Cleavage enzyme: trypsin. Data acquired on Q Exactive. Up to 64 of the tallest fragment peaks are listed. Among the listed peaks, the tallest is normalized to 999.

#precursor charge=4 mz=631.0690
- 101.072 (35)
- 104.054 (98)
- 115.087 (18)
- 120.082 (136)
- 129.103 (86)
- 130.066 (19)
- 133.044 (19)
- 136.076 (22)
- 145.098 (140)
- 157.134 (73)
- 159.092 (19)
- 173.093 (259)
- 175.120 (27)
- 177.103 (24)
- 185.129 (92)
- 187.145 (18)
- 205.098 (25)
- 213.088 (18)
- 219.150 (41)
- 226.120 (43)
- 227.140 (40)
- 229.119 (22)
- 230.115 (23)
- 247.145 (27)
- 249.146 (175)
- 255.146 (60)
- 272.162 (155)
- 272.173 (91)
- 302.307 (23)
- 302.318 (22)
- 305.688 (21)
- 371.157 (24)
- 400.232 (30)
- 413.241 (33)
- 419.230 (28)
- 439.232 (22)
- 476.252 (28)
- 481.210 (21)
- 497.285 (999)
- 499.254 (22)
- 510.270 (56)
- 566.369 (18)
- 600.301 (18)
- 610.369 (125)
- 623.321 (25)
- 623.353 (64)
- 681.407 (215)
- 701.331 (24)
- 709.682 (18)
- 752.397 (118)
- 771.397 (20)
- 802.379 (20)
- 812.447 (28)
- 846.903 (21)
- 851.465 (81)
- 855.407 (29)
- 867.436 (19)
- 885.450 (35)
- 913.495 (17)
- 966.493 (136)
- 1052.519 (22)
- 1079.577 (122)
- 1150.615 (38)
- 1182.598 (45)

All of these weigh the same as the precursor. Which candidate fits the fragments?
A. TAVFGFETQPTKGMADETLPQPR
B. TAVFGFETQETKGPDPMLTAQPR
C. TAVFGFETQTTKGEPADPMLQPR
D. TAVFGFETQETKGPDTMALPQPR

TAVFGFETQETKGPDTMALPQPR (D). Count of matched b and y ions: 13 for A, 11 for B, 9 for C and 18 for D.

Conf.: 99%
Matched peaks:
175.12	y1
272.17	y2
400.23	y3
497.29	y4
249.15	y4++
610.37	y5
305.69	y5++
681.41	y6
812.45	y7
913.50	y8
1182.60	y11
885.45	y16++
173.09	b2
272.16	b3
419.23	b4
476.25	b5
623.32	b6
855.41	b16++
255.15	y2-NH3
1052.52	b20-H2O++
145.10	a2
157.13	int(AL-CO)
177.10	int(FG-CO)
185.13	int(AL)
205.10	int(FG)
213.09	int(PD)
219.15	int(VF-CO)
226.12	int(PQ)
230.12	int(TQ)
247.15	int(VF)
371.16	int(GPDT)
481.21	int(FGFE)
101.07	Q immonium
104.05	M immonium
120.08	F immonium